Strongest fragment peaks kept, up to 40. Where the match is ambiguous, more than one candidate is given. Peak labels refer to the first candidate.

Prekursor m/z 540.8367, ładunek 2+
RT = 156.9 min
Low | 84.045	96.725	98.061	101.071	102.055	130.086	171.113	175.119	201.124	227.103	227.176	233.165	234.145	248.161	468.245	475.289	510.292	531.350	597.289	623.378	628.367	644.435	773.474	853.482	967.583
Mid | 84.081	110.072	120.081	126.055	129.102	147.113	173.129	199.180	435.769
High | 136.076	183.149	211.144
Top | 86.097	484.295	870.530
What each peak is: E-H2O immonium at 84.045 | K-NH3 immonium at 84.081 | L/I immonium at 86.097 | E immonium at 102.055 | y1-H2O at 129.102 | y1-NH3 at 130.086 | y1 at 147.113 | int. LG at 171.113 | a2 at 183.149 | int. LL-CO at 199.180 | b2 at 211.144 | int. PE at 227.103 | int. LL at 227.176 | y2 at 248.161 | y8²⁺ at 435.769 | y9-H2O²⁺ at 475.289 | y9²⁺ at 484.295 | int. PELGL at 510.292 | y5 at 531.350 | int. PELGLL at 623.378 | y6 at 644.435 | y7 at 773.474 | y8 at 870.530 | y9 at 967.583
Peptide matches: {"LPPELGLLTK": "very strong"}
Formula: C51H89N11O14
Calculated mass: 1079.6590 Da
Share of listed intensity explained: 83%
Cleavages seen: 7 of 9
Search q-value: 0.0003
Residues whose order the peaks leave open: G6-L8

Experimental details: Organism: Drosophila melanogaster. Conditions of this sample: strain: S2R+; material: cells; genotype: control knockdown (lacZ dsRNA). For digestion, trypsin was used. Spectra from Q Exactive Plus, fragmentation method HCD.